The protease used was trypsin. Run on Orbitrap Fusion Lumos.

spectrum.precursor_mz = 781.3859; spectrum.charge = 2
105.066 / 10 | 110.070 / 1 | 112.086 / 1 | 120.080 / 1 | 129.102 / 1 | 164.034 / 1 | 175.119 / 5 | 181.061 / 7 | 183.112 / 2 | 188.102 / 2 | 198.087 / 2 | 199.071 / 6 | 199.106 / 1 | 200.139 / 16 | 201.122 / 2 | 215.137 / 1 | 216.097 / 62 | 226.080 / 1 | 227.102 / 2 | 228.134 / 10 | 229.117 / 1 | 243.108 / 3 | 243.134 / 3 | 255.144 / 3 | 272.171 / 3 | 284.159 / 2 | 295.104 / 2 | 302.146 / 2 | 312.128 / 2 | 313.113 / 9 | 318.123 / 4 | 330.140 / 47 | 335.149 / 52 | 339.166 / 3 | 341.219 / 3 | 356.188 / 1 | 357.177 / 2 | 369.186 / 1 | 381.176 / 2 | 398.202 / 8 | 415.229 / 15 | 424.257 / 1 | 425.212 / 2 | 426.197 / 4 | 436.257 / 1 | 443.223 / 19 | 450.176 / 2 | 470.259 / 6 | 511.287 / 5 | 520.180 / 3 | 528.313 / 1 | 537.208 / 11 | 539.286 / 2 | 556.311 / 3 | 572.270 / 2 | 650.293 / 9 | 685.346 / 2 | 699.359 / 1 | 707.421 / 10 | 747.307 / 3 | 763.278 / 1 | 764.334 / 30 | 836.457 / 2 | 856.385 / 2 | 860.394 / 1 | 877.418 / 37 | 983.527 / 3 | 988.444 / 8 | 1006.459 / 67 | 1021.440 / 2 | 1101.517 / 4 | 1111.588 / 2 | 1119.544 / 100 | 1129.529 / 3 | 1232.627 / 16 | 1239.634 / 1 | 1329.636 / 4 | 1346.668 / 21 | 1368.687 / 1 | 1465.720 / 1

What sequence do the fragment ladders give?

The precursor appears at m/z 781.3859 with charge 2+; its neutral mass is 1560.757 Da.

y ladder, read from the C-terminal end, beginning with water plus a proton (19.018):
y1 175.119: +156.101 = R
y2 335.149: +160.030 = C(+57.02)
y3 450.176: +115.027 = D
y4 537.208: +87.032 = S
y5 650.293: +113.085 = L/I
y6 764.334: +114.041 = N
y7 877.418: +113.084 = L/I
y8 1006.459: +129.041 = E
y9 1119.544: +113.085 = L/I
y10 1232.627: +113.083 = L/I
y11 1346.668: +114.041 = N
From the final y ion to the whole peptide (MH+): 215.10 = a gap that could be N + T, or Q + S

Stepping through the b ions from the N-terminus, beginning from a proton (1.007):
b2 216.097: +215.090 = a gap that could be N + T, or Q + S
b3 330.140: +114.043 = N
b4 443.223: +113.083 = L/I
b5 556.311: +113.088 = L/I
b6 685.346: +129.035 = E

These steps get as far as [215.090 Da]NLLELNLSDC(cam)R, leaving the gaps open. Leu and Ile weigh the same, so both are written L.

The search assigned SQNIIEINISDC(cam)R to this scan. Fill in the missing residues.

215.090 Da is SQ, whose residues add up to 215.091.
Calculated mass 1560.757 Da; observed 1560.757 Da.

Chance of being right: 99%
Fragment ions:
y9 1119.544
y8 1006.459
b2 216.097
y2 335.149
b3 330.140
y7 877.418
y6 764.334
y11 1346.668
b4 443.223
internal NI-CO 200.139
y10 1232.627
a4 415.229
y4 537.208
internal NI 228.134
y5 650.293
b3-NH3 313.113
y8-H2O 988.444
b2-NH3 199.071
internal NIIE 470.259
y1 175.119
y2-NH3 318.123
y11-NH3 1329.636
b4-NH3 426.197
y6-NH3 747.307
internal IE 243.134
internal NII 341.219
internal QN 243.108
internal EIN-H2O 339.166
b5 556.311
y4-NH3 520.180
internal IS-H2O 183.112
b4-H2O 425.212
y3 450.176
internal EIN 357.177
b6 685.346
b5-NH3 539.286
internal IS 201.122
b2-H2O 198.087
a2 188.102
b3-H2O 312.128
a3 302.146
a5 528.313
y7-NH3 860.394
internal IE-CO 215.137
R-NH3 immonium 112.086